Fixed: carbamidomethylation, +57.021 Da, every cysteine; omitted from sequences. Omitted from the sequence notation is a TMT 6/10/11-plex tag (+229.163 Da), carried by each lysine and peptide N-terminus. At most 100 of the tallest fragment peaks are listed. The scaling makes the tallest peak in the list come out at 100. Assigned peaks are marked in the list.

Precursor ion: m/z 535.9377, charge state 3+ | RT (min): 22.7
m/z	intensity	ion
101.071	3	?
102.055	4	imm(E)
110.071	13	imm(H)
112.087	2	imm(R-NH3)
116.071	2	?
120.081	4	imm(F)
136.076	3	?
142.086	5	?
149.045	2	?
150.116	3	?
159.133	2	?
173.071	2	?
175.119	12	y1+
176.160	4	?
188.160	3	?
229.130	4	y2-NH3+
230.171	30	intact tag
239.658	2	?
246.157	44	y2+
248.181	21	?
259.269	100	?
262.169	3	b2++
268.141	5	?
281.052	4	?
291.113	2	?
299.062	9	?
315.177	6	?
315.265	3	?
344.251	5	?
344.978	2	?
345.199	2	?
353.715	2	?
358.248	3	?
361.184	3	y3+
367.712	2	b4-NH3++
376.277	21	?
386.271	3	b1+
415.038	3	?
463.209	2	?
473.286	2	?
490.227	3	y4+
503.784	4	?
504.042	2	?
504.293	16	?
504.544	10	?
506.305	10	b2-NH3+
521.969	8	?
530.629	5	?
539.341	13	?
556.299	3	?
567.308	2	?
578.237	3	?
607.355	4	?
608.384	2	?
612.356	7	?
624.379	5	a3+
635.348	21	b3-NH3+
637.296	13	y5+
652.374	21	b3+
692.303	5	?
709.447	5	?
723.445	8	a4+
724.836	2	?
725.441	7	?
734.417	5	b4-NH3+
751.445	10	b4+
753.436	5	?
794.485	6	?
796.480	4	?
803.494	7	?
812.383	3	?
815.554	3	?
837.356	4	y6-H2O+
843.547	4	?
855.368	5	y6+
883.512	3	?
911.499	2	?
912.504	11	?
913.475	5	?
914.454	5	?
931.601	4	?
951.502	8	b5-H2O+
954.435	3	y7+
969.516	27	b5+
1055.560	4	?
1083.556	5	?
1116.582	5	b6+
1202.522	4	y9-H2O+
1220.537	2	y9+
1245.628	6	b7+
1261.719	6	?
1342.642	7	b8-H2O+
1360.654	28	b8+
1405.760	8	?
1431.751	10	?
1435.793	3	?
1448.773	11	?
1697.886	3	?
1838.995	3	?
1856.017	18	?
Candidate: RHEVW(diox)FEDAR (confidence 90%)
Formula: C68[13C]4H105N20[15N]O21 | Mass error: +0.9 ppm | Share of listed intensity explained: 41% | Precursor neutral mass: 1604.791 Da | Stretches of unproven order: none

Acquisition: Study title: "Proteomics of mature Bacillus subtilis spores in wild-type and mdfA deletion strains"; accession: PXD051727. The sample was sourced from Bacillus subtilis PY79. Conditions of this sample: strain: PY79; material: mature spores; extract: high pH reversed-phase peptide fraction; fraction: 3. enzyme=trypsin. Instrument = Orbitrap Fusion.